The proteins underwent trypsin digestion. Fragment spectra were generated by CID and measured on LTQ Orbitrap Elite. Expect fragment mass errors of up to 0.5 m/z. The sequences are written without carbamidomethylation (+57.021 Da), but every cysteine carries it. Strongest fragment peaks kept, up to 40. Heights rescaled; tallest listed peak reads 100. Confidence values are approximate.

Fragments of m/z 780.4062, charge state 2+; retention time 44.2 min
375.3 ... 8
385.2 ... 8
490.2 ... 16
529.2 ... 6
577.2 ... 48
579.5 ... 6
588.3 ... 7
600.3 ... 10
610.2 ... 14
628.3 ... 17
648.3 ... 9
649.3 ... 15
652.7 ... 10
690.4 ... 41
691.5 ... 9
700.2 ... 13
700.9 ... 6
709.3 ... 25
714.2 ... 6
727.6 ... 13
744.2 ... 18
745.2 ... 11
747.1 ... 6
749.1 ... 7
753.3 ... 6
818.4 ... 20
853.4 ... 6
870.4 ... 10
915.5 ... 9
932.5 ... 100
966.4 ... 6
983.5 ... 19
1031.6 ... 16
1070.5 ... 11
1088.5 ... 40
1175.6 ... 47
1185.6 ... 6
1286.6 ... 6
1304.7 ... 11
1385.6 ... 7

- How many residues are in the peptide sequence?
  15 amino acid residues.

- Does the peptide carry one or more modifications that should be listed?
  No, none to report.

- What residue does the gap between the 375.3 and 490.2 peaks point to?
  The two peaks differ by 114.9; this matches aspartate (D), residue mass 115.0.

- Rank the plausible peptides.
  AALESGVNQLSDTVR
Match confidence: 0.99

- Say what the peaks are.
  y3 at 375.3 | y4 at 490.2 | y5 at 577.2 | y6 at 690.4 | y7 at 818.4 | y8 at 932.5 | y9 at 1031.6 | y10 at 1088.5 | y11 at 1175.6 | y11^2+ at 588.3 | y12 at 1304.7 | y12^2+ at 652.7 | y13^2+ at 709.3 | b4 at 385.2 | b6 at 529.2 | b7 at 628.3 | b9 at 870.4 | b10 at 983.5 | b11 at 1070.5 | b12 at 1185.6 | b14 at 1385.6 | y8-NH3 at 915.5 | y11-H2O^2+ at 579.5 | b7-H2O at 610.2 | b9-NH3 at 853.4 | b10-NH3 at 966.4 | a7 at 600.3 | y6 iso1 at 691.5

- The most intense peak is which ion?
  At m/z 932.5: y8, corresponding to the last 8 residues (NQLSDTVR), charge 1+.

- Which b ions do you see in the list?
  b4, b6, b7, b9, b10, b11, b12 and b14.

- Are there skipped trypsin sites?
  It has none.